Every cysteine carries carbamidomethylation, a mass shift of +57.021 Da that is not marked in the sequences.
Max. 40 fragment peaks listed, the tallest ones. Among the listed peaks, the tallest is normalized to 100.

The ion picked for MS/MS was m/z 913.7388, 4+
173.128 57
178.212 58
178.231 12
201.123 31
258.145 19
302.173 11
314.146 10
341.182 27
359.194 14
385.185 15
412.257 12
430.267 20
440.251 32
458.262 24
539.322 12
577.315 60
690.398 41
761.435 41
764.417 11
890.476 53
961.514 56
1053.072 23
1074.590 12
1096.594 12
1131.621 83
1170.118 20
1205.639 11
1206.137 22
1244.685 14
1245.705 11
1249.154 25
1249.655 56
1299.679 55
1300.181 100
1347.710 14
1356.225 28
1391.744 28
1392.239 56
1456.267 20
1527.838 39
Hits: {"SLTGVVNAQALTSAFSPHTK(gg)PWIGLAEALGTLMR": "99%"}
Monoisotopic mass: 3650.9243 Da | Precursor mass error: +0.5 ppm | Share of listed intensity explained: 90% | Bonds covered: 20 of 33 | Precursor neutral mass: 3650.926 Da | Residues the ladder does not order: S1-L2, V6-Q9, P17-K20, P21-I23, G30-R34
Ions assigned:
173.128 57 a2
178.212 58 ?
178.231 12 ?
201.123 31 b2
258.145 19 int. TGV
302.173 11 b3
314.146 10 int. NAQ
341.182 27 b4-H2O
359.194 14 b4
385.185 15 int. NAQA
412.257 12 ?
430.267 20 a5
440.251 32 b5-H2O
458.262 24 b5
539.322 12 b6-H2O
577.315 60 y5
690.398 41 y6
761.435 41 y7
764.417 11 y14++
890.476 53 y8
961.514 56 y9
1053.072 23 y18++
1074.590 12 y10
1096.594 12 y19++
1131.621 83 y11
1170.118 20 y20++
1205.639 11 y21++
1206.137 22 y21++ iso1
1244.685 14 ?
1245.705 11 ?
1249.154 25 y22++
1249.655 56 y22++ iso1
1299.679 55 y23++
1300.181 100 y23++ iso1
1347.710 14 y24-NH3++
1356.225 28 y24++
1391.744 28 y25++
1392.239 56 y25++ iso1
1456.267 20 ?
1527.838 39 y14

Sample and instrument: Material from Homo sapiens was analysed. Conditions of this sample: strain: HEK293T; material: cells; genotype: mysterin RING finger mutant (H4014N) overexpression; extract: K-ε-GG ubiquitin remnant peptide enrichment. Proteolysis: trypsin. Instrument and fragmentation method: Orbitrap Fusion Lumos, HCD.